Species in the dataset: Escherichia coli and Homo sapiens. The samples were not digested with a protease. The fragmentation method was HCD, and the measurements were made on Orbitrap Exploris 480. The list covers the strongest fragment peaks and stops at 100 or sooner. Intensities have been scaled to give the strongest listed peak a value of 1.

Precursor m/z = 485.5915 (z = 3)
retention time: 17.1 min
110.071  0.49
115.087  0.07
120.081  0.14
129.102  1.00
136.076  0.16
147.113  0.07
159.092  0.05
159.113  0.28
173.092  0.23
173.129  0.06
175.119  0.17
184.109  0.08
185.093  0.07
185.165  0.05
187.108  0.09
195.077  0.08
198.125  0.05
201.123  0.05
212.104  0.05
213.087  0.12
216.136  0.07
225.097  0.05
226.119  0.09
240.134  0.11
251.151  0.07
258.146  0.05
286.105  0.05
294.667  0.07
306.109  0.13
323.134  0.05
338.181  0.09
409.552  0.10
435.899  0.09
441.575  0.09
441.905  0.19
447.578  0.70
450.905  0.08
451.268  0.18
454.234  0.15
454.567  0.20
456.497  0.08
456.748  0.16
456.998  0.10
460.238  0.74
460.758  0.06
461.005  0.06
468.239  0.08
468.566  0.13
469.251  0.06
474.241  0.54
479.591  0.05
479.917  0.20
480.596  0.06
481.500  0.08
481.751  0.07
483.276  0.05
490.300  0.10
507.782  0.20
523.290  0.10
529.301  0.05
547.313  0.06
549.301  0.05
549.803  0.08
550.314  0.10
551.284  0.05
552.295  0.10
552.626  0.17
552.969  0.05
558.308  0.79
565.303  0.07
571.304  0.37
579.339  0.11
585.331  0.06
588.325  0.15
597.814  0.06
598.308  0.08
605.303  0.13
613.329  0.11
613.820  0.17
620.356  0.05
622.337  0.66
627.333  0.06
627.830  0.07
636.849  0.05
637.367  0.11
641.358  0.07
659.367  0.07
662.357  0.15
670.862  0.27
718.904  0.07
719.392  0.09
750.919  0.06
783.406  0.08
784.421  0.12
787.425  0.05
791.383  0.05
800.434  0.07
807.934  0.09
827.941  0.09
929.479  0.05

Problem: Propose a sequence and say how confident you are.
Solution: NPQTARQAHLYR (99%)

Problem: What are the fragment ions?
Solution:
imm. H 110.071
imm. Y 136.076
y1 175.119
a2 184.109
b2-NH3 195.077
b2 212.104
y4(2+) 294.667
b3-NH3 323.134
y2 338.181
y11(3+) 447.578
y3 451.268
p-H2O(3+) 479.591
p-NH3(3+) 479.917
y8(2+) 507.782
y9-H2O(2+) 549.301
y9-NH3(2+) 549.803
y9(2+) 558.308
y4-NH3 571.304
y4 588.325
y10-H2O(2+) 613.329
y10-NH3(2+) 613.820
y10(2+) 622.337
y5 659.367
y11-NH3(2+) 662.357
y11(2+) 670.862
y6 787.425